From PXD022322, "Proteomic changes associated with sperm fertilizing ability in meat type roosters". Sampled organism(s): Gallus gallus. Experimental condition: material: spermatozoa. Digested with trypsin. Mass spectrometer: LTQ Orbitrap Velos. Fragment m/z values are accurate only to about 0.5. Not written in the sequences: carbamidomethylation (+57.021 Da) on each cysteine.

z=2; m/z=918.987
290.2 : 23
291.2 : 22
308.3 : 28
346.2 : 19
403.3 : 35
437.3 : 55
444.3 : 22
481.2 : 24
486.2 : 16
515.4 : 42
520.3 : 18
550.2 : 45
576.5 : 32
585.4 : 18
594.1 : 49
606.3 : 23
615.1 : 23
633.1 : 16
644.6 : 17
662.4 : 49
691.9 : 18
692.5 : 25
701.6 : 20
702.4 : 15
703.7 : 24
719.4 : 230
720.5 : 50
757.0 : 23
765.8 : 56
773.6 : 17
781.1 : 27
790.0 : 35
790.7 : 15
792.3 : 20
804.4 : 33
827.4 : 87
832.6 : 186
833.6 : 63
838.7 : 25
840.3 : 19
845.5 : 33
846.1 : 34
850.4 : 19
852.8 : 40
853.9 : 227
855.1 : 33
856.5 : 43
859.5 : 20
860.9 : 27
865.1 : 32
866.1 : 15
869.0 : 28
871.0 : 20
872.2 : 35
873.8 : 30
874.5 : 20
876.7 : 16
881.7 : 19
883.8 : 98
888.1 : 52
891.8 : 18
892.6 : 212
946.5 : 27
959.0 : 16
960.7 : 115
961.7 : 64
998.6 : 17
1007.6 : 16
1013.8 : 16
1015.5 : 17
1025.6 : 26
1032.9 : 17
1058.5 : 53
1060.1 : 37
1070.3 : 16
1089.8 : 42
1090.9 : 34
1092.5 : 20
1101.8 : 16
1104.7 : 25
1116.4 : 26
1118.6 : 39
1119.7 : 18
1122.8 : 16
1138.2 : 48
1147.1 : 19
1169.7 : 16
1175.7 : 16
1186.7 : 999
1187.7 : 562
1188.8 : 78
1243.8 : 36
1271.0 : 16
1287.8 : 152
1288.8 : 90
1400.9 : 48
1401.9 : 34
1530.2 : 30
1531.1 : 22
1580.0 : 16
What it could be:
#1 FCELTPEKLGFAGIVR: very strong, 99%
Modifications: only the fixed ones; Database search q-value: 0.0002
Interpreted peaks: 1186.7 (y11); 1187.7 (y11 M+1); 719.4 (y7); 832.6 (y8); 1287.8 (y12); 960.7 (y9); 1288.8 (y12 M+1); 961.7 (y9 M+1); 833.6 (y8 M+1); 437.3 (b3); 594.1 (y11²⁺); 662.4 (y6); 1400.9 (y13); 550.2 (b4); 1089.8 (y10); 515.4 (y5); 1118.6 (b9); 1090.9 (y10 M+1); 1401.9 (y13 M+1); 845.5 (y15²⁺); 308.3 (b2); 290.2 (b2-H2O); 444.3 (y4); 859.5 (b7-H2O); 1119.7 (b9 M+1)